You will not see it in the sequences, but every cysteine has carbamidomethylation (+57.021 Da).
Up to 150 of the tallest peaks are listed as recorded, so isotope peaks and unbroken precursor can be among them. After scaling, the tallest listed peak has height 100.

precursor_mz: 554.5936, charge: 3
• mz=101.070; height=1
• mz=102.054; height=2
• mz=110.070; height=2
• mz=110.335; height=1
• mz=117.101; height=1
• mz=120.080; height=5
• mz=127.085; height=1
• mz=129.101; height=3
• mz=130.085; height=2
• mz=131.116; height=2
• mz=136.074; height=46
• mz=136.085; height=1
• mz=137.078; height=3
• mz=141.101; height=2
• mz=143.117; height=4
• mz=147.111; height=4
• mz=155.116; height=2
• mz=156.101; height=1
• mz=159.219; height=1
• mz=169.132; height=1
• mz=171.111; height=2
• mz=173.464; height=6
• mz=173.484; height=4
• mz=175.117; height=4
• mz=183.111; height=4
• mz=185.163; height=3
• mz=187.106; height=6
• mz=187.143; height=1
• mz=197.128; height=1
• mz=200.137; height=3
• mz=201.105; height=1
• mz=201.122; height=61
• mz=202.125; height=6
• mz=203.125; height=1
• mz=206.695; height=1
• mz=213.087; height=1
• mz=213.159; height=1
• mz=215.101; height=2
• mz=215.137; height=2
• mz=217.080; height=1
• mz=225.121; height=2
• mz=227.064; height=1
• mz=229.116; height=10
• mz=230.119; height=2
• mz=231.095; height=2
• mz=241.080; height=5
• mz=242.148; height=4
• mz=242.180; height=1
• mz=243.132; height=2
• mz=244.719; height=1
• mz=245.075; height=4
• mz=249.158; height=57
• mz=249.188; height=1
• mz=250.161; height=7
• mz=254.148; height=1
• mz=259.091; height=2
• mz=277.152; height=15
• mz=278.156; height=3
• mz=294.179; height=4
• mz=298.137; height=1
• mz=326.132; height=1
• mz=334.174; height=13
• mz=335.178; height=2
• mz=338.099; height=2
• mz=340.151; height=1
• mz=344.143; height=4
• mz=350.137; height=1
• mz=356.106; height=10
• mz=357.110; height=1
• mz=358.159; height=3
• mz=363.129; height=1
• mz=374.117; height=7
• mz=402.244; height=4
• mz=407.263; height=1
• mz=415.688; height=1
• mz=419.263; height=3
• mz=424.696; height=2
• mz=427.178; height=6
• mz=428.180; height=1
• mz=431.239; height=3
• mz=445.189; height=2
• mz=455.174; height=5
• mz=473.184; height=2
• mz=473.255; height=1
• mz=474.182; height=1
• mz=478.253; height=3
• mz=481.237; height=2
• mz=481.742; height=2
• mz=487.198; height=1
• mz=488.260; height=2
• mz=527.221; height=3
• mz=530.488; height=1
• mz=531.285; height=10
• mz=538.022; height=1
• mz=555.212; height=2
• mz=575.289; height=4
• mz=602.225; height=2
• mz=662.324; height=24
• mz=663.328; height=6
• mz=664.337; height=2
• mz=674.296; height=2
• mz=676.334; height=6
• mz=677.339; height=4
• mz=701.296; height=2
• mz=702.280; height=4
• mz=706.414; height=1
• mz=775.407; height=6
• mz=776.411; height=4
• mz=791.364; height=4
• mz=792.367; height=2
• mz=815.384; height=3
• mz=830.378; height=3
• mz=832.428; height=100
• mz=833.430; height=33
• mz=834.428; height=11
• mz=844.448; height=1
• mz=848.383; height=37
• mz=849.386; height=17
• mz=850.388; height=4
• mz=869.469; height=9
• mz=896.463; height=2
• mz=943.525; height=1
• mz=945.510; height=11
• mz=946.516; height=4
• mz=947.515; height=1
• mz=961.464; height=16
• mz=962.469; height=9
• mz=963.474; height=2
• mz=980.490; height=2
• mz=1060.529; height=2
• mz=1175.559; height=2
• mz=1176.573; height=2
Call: DLEEDVIGDTSGHFK
Chance of being right: 99%
Precursor mass error: +0.6 ppm; Intensity explained: 36%; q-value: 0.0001; Residues the ladder does not order: D1-L2
Annotation:
201.122,a2
848.383,y8
849.386,y8 M+1
961.464,y9
277.152,y2-NH3
356.106,internal-EED-H2O
229.116,b2
962.469,y9 M+1
374.117,internal-EED
202.125,a2 M+1
676.334,y6
120.080,imm. F
791.364,y7
575.289,y5
850.388,y8 M+2
677.339,y6 M+1
147.111,y1
294.179,y2
344.143,internal-EDV
830.378,y8-H2O
129.101,y1-H2O
358.159,b3
278.156,y2-NH3 M+1
431.239,y3
488.260,y4
602.225,b5
473.184,internal-EEDV
481.742,y9²⁺ M+1
792.367,y7 M+1
110.070,imm. H
102.054,imm. E
130.085,y1-NH3
230.119,b2 M+1
481.237,y9²⁺
1060.529,y10
963.474,y9 M+2
701.296,b6
1176.573,y11 M+1
1175.559,y11
424.696,y8²⁺
357.110,internal-EED-H2O M+1
487.198,b4
340.151,b3-H2O
326.132,internal-EDV-H2O
415.688,y8-H2O²⁺

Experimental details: The origin of the sample is Labeo rohita. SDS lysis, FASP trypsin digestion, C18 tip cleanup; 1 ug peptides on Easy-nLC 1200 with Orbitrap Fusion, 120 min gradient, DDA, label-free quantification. Recorded for this sample: material: intestine tissue; treatment: vehicle (PBS injection); time: 48 hours post infection. Protein digestion was performed with trypsin. Instrument and fragmentation method: Orbitrap Fusion, HCD.